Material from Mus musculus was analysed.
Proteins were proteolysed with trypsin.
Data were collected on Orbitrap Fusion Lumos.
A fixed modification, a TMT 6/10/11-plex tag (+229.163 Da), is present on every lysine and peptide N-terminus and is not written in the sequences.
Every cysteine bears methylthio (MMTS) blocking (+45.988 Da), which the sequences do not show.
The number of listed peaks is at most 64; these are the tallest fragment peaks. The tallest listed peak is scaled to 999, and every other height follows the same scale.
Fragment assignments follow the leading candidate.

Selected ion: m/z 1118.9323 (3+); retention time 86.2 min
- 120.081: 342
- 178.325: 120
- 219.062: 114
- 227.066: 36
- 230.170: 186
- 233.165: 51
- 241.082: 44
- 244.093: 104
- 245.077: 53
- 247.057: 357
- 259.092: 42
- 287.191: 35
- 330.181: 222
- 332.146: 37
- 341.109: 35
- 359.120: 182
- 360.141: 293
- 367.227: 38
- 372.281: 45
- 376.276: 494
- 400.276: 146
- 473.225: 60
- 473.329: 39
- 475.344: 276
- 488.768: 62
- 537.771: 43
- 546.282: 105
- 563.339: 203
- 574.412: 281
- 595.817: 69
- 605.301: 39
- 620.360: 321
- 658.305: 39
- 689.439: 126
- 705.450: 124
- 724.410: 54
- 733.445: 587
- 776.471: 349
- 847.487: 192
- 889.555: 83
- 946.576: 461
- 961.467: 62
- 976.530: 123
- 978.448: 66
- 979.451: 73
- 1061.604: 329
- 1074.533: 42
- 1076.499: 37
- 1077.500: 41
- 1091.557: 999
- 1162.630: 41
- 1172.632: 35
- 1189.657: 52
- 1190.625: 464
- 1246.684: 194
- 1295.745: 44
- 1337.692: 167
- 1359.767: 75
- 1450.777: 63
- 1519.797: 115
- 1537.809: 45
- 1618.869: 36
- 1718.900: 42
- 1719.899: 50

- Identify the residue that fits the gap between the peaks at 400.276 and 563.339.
  Difference 163.063, in line with tyrosine (Y) (residue mass 163.063).

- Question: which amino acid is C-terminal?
  Residue: lysine (K).

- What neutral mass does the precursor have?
  The m/z less the proton mass (1.00728), all multiplied by 3, is 3353.775 Da.

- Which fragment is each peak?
  y1	376.276
y2	475.344
y3	574.412
y4	689.439
y5	776.471
y6	889.555
y7	946.576
y8	1061.604
y9	1189.657
y10	1246.684
y11	1359.767
y14	1718.900
b1	287.191
b2	400.276
b3	563.339
b4	620.360
b5	733.445
b6	847.487
b7	976.530
b8	1091.557
b9	1190.625
b10	1337.692
b11	1450.777
b12	1537.809
b8-17	1074.533
b12-18	1519.797
b13-18	1618.869
a2	372.281
a5	705.450
a9	1162.630
int(PC-28)	219.062
int(ED-18)	227.066
int(NE)	244.093
int(ED)	245.077
int(PC)	247.057
int(NED-18)	341.109
int(NED)	359.120
int(PCI)	360.141
int(PCIL)	473.225
int(PCILGQ)	658.305
imm. F	120.081
cleaved tag	230.170
y14 iso1	1719.899

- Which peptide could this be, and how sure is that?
  * GLYGINEDVFLSVPCILGQN(deam)GISDVVK	99%

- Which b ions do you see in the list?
  b1, b2, b3, b4, b5, b6, b7, b8, b9, b10, b11 and b12.

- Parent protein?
  L-lactate dehydrogenase A chain (Ldha, P06151), residues 279 to 305.